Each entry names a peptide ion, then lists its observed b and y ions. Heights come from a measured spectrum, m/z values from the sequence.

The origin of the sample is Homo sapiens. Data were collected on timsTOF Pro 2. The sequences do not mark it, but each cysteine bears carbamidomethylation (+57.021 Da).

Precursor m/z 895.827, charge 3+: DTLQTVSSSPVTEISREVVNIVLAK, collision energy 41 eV
330.166 33 b3+
458.225 55 b4+
559.272 60 b5+
658.341 67 b6+
670.917 56 y12++
745.373 45 b7+
785.962 56 y14++
884.022 44 y16++
971.054 50 y18++
1014.570 80 y19++
1064.105 46 y20++
1114.628 100 y21++

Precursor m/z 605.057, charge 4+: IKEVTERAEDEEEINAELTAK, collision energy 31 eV
319.198 42 y3+
371.229 28 b3+
373.706 48 y7++
432.282 42 y4+
470.297 25 b4+
561.324 36 y5+
586.301 46 b10++
632.361 72 y6+
650.823 89 b11++
700.388 21 b6+
715.344 91 b12++
746.404 100 y7+
779.865 85 b13++
781.365 39 y14++
836.407 91 b14++
859.488 40 y8+
893.429 31 b15++
988.531 38 y9+
993.469 20 b17++
1056.568 43 b9+
1171.595 33 b10+
1429.681 25 b12+
1490.686 20 y13+

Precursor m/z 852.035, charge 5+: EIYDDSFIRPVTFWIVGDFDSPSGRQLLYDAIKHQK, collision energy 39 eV
275.171 33 y2+
327.208 55 y5++
362.727 55 y6++
501.772 54 y8++
540.325 25 y4+
618.798 100 b10++
636.251 51 b5+
718.856 65 b12++
724.446 12 y6+
792.391 71 b13++
839.473 53 y7+
870.352 46 b7+
877.489 44 y15++
921.005 46 y16++
978.518 55 y17++
991.507 30 b16++
1002.537 46 y8+
1052.053 32 y18++
1109.566 52 y19++
1138.077 62 y20++
1139.537 51 b9+
1187.611 47 y21++
1236.589 37 b10+
1244.153 70 y22++
1337.193 58 y23++

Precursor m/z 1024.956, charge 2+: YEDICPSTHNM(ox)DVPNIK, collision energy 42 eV
408.140 55 b3+
471.293 77 y4+
521.224 57 b4+
1083.525 67 y9+
1271.605 100 y11+

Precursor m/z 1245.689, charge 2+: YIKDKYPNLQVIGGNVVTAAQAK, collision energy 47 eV
346.208 50 y3+
520.277 45 b4+
589.330 31 y6+
648.372 100 b5+
688.399 59 y7+
811.435 69 b6+
1128.637 20 y12+
1135.615 9 b9+

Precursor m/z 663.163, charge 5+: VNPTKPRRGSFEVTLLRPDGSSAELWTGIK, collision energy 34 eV
418.266 56 y4+
459.258 100 y8++
604.345 36 y5+
632.314 77 y12++
717.429 60 y6+
785.428 28 b14++
846.472 67 y7+
917.509 45 y8+
1148.595 42 y11+

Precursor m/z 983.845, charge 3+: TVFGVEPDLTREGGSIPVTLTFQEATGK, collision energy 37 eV
305.182 47 y3+
348.192 40 b3+
405.213 57 b4+
504.282 52 b5+
633.320 36 y6+
633.324 65 b6+
646.348 100 y12++
702.890 53 y13++
729.865 44 b14++
773.381 63 b15++
774.917 52 y15++
780.389 30 y7+
829.923 55 b16++
867.949 69 y17++
878.449 17 b17++
881.436 73 y8+
927.983 23 b18++
958.488 22 b9+
978.507 52 b19++
994.520 28 y9+
1035.049 63 b20++
1053.066 19 y20++
1085.573 32 b21++
1095.568 29 y10+
1159.105 35 y22++
1159.107 32 b22++
1194.636 63 y11+
1223.627 40 y23++
1273.161 40 y24++
1291.689 42 y12+
1301.672 38 y25++
1375.206 25 y26++
1458.722 16 b14+
1545.754 11 b15+
1658.838 26 b16+